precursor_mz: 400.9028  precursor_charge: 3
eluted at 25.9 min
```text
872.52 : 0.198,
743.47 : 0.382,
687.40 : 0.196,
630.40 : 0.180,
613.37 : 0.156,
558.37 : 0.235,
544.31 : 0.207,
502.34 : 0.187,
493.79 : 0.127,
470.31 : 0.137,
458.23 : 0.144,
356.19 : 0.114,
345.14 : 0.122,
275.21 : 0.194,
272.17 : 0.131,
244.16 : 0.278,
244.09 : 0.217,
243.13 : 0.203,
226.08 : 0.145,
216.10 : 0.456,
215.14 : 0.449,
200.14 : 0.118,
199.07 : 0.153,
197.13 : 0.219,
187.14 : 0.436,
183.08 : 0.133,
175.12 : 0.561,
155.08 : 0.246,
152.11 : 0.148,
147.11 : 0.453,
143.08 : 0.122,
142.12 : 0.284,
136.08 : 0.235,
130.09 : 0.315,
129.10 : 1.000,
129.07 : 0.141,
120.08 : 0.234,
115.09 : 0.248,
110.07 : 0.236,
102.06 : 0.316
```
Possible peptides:
* LTNELQNLKK (very high, 99%)
Modifications: none; Chemical formula: C52H93N15O17; Calculated monoisotopic mass: 1199.6874 Da; Explained intensity: 52%; Source protein: Cilia- and flagella-associated protein 58 (CFAP58, Q5T655); Residues: 815-824; Species: Homo sapiens; Neutral mass: 1199.687 Da; Residues whose order the peaks leave open: N7-L8
Peaks accounted for: 129.10 = y1-H2O, 147.11 = y1, 215.14 = b2, 187.14 = a2, 743.47 = y6, 102.06 = immonium E, 130.09 = y1-NH3, 197.13 = b2-H2O, 544.31 = y9^2, 872.52 = y7, 275.21 = y2, 502.34 = y4, 630.40 = y5, 613.37 = y5-NH3, 458.23 = b4, 493.79 = y8^2, 345.14 = int(TNE), 356.19 = int(LQN)

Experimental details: organism=Homo sapiens. Sample conditions: material: ejaculated spermatozoa. Digestion enzyme: trypsin. The peptide ions were fragmented by HCD.